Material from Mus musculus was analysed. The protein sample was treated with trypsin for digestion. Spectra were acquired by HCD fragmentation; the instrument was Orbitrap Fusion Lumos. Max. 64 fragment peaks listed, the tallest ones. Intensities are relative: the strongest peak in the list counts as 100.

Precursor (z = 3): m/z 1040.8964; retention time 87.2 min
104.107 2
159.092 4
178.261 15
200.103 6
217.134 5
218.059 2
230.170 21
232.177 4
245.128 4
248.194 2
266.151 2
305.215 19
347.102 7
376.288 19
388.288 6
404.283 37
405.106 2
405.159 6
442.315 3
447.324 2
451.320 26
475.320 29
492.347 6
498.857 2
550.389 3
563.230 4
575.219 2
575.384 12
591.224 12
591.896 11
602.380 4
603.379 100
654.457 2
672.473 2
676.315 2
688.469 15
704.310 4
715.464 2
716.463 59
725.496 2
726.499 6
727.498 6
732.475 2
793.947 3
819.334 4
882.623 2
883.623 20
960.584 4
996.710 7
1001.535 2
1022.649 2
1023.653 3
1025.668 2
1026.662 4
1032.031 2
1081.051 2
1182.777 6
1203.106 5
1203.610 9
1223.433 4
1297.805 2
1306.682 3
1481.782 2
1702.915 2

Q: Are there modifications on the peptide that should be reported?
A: Yes, this peptide carries a TMTpro tag on the N-terminus, carbamidomethylation on C7, carbamidomethylation on C12, a TMTpro tag on K17 and a TMTpro tag on K18.

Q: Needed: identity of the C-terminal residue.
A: K (lysine).

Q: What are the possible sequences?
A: (tmtpro)-VAQIPFC(cam)GEIDC(cam)EDWIK(tmtpro)K(tmtpro) (high, 99%)

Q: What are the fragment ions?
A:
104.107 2 unassigned
159.092 4 immonium W
178.261 15 unassigned
200.103 6 internal AQ
217.134 5 internal PF-CO
218.059 2 internal C(cam)G
230.170 21 unassigned
232.177 4 unassigned
245.128 4 internal PF
248.194 2 unassigned
266.151 2 unassigned
305.215 19 whole tag
347.102 7 internal C(cam)GE
376.288 19 a1
388.288 6 unassigned
404.283 37 b1
405.106 2 internal DC(cam)E
405.159 6 internal PFC(cam)
442.315 3 y2²⁺
447.324 2 a2
451.320 26 y1
475.320 29 b2
492.347 6 unassigned
498.857 2 y3²⁺
550.389 3 unassigned
563.230 4 unassigned
575.219 2 unassigned
575.384 12 a3
591.224 12 internal PFC(cam)GE
591.896 11 y4²⁺
602.380 4 unassigned
603.379 100 b3
654.457 2 unassigned
672.473 2 unassigned
676.315 2 unassigned
688.469 15 a4
704.310 4 internal PFC(cam)GEI
715.464 2 unassigned
716.463 59 b4
725.496 2 unassigned
726.499 6 unassigned
727.498 6 unassigned
732.475 2 internal WIK(tmtpro)
793.947 3 y7²⁺
819.334 4 unassigned
882.623 2 unassigned
883.623 20 y2
960.584 4 b6
996.710 7 y3
1001.535 2 unassigned
1022.649 2 unassigned
1023.653 3 unassigned
1025.668 2 unassigned
1026.662 4 unassigned
1032.031 2 unassigned
1081.051 2 y12²⁺
1182.777 6 y4
1203.106 5 y14²⁺
1203.610 9 y14²⁺+i
1223.433 4 unassigned
1297.805 2 y5
1306.682 3 b9
1481.782 2 unassigned
1702.915 2 unassigned

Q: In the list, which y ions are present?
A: y1, y2, y3, y4, y5, y7, y12 and y14.

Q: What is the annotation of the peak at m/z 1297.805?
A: Peak at m/z 1297.805, assigned y5: the last 5 residues (DWIKK), charge 1+.